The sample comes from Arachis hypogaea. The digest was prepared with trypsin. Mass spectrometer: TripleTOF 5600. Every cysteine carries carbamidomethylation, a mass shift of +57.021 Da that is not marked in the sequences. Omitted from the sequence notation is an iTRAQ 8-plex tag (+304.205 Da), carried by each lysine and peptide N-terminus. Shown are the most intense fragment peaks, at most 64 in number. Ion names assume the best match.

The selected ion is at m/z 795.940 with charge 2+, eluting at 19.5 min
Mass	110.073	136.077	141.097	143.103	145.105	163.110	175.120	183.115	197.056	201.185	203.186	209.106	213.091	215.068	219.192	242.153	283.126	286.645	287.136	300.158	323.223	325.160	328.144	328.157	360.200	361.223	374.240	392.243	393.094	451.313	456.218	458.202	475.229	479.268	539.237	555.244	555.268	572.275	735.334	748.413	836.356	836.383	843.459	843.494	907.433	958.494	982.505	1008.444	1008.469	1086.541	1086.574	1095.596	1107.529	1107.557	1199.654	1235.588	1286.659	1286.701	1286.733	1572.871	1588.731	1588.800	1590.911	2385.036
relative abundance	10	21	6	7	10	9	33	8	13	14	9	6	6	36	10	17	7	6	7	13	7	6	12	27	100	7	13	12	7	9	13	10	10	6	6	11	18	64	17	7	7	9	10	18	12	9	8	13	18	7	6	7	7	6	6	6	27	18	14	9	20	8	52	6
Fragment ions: 110.073: immonium H, 136.077: immonium Y, 175.120: y1, 392.243: b1, 479.268: y4-NH3, 748.413: b4, 843.494: y7, 958.494: y8, 982.505: b6, 1086.574: y9, 1095.596: b7, 1199.654: y10, 1286.659: b9-NH3
Candidates:
1. SIQDAYIHAIR - 99%
Modified residues: only the fixed ones; Elemental formula: C64[13C]7H115N20[15N]O20; Share of listed intensity explained: 19%; Bonds covered: 7 of 10; Observed mass: 1589.865 Da